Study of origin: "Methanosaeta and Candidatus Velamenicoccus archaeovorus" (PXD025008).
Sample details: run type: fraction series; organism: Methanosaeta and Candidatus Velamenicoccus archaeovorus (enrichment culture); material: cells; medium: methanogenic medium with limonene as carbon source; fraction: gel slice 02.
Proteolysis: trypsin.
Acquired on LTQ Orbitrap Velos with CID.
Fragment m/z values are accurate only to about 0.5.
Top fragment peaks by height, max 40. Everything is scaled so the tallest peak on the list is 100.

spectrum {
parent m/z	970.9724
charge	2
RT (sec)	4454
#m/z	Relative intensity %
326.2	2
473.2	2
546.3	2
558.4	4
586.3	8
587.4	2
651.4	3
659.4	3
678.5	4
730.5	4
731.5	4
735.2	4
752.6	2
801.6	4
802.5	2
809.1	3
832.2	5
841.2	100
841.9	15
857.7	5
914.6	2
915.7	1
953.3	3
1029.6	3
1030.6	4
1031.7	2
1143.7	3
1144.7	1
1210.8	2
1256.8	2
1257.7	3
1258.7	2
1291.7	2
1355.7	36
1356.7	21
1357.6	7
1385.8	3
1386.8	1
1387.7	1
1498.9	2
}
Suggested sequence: FLPDIPDEM[+15.9949]DTPFIFK
Probability: 99%
Mods: oxidation on M9 | Monoisotopic mass: 1939.9278 Da | Error: +1.3 ppm | Matched intensity: 69% | Order not fixed by the main ion series: F1-L2, P3-D4, P6-D7, E8-D10, P12-K16
Ions assigned:
841.2,y14++
1355.7,y11
1356.7,y11 13C
586.3,b5
678.5,y11++
735.2,y12++
558.4,a5
651.4,y5
1143.7,y9
752.6,y6
473.2,b4
587.4,b5 13C
1144.7,y9 13C